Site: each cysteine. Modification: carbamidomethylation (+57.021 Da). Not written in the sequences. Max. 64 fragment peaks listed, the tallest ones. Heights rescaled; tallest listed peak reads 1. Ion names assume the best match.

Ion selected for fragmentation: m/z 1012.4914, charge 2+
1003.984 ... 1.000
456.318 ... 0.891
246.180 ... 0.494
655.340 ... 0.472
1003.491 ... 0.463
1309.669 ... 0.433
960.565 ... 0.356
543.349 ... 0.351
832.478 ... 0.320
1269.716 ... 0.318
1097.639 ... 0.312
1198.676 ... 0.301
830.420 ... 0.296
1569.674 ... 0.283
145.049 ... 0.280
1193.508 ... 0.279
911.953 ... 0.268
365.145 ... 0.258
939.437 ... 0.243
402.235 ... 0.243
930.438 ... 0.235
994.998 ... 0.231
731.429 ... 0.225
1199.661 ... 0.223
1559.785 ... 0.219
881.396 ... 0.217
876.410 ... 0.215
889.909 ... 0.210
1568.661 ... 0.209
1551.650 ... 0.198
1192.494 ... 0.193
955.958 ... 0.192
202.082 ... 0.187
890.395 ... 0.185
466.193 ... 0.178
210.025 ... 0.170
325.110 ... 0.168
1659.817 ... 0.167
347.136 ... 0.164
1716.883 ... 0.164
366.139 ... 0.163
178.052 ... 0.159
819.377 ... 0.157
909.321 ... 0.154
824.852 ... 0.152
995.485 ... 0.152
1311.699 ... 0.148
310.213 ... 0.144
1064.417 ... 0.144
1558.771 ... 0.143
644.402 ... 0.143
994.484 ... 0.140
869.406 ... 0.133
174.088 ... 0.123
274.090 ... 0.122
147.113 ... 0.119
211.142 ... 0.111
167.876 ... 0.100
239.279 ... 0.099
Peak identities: 147.113 (y1 +K), 246.180 (y2 +V), 456.318 (y4 +PI), 543.349 (y5 +S), 644.402 (y6 +T), 731.429 (y7 +S), 832.478 (y8 +T), 960.565 (y9 +K), 1097.639 (y10 +H), 1198.676 (y11 +T), 1269.716 (y12 +A), 830.420 (y15(2+) +TCE), 911.953 (y16(2+) +Y), 202.082 (b2 +NS), 365.145 (b3 +Y), 466.193 (b4 +T), 1064.417 (b9), 1192.494 (b10 +K), 1568.661 (b14), 889.909 (b16(2+) +PI), 939.437 (b17(2+) +V), 347.136 (b3-H2O), 1551.650 (b14-NH3), 824.852 (b15-NH3(2+)), 881.396 (b16-NH3(2+)), 930.438 (b17-H2O(2+)), 174.088 (a2), 1003.491 (p-H2O(2+)), 1003.984 (p-NH3(2+)), 211.142 (internal PI), 310.213 (internal PIV), 1569.674 (b14 13C)
Shortlist: {"NSYTCEATHKTSTSPIVK": "99%"}
Mass error: +0.1 ppm
Share of listed intensity explained: 63%
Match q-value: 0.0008
Termini: one end was not made by the enzyme

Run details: The study covers Homo sapiens and Mus musculus. The protein sample was treated with trypsin for digestion. MS instrument: Q Exactive.